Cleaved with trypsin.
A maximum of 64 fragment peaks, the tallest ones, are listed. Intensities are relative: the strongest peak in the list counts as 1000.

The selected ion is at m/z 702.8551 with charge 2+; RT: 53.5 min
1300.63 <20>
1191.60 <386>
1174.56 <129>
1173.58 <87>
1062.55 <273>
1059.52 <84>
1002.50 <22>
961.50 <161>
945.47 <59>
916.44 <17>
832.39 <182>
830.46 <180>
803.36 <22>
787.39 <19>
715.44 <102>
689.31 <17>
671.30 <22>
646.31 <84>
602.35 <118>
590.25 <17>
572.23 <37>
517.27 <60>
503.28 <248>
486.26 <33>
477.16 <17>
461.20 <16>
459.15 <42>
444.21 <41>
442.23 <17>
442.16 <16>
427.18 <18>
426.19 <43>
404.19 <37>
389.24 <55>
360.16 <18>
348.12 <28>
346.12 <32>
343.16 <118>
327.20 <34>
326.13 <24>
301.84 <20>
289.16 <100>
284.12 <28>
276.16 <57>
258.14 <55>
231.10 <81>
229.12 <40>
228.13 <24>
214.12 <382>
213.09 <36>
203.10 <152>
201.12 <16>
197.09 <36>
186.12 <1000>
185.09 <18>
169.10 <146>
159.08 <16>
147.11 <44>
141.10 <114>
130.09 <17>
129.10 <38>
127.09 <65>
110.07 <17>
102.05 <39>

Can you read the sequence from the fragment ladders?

Charge 2+ and m/z 702.8551 put the neutral mass of the precursor at 1403.696 Da.

y ions read from the C-terminal end; the starting point is water plus a proton (19.018):
y1 147.11: +128.09 = K
y2 276.16: +129.05 = E
y3 389.24: +113.08 = L/I
y4 503.28: +114.04 = N
y5 602.35: +99.07 = V
y6 715.44: +113.09 = L/I
y7 830.46: +115.02 = D
y8 961.50: +131.04 = M
y9 1062.55: +101.05 = T
y10 1191.60: +129.05 = E
From the final y ion to the whole peptide (MH+): 213.10 = possibly G + R, or N + V

The b series is read from the N-terminus and starts from a proton (1.007):
b2 214.12: +213.11 = possibly G + R, or N + V
b3 343.16: +129.04 = E
b4 444.21: +101.05 = T
b(n) 803.36: +359.15 = unidentified residues

Together the steps give [213.11]ETMDLVNLEK, with each open stretch written as its mass. L = Leu or Ile.

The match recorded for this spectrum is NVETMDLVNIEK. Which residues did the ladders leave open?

- NV: calculated 213.111, observed 213.11
Calculated mass 1403.697 Da; observed 1403.696 Da.

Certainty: 0.99
Peaks accounted for:
mz,ion
147.11,y1
276.16,y2
389.24,y3
503.28,y4
602.35,y5
715.44,y6
830.46,y7
961.50,y8
1062.55,y9
1191.60,y10
214.12,b2
343.16,b3
444.21,b4
803.36,b7
129.10,y1-H2O
130.09,y1-NH3
258.14,y2-H2O
486.26,y4-NH3
1173.58,y10-H2O
1174.56,y10-NH3
197.09,b2-NH3
326.13,b3-NH3
426.19,b4-H2O
427.18,b4-NH3
186.12,a2
201.12,internal VE-CO
228.13,internal NI
229.12,internal VE
327.20,internal LVN
348.12,internal TMD
360.16,internal MDL
442.23,internal DLVN
461.20,internal VETM
477.16,internal ETMD
Further peaks fit a co-eluting peptide: TEDGGLWELDGGR, 2+, precursor 702.82. Ions: b2 231.10, y3 289.16, b3 346.12, y4 404.19, y5 517.27, y6 646.31, y7 832.39, y9 1002.50, y10 1059.52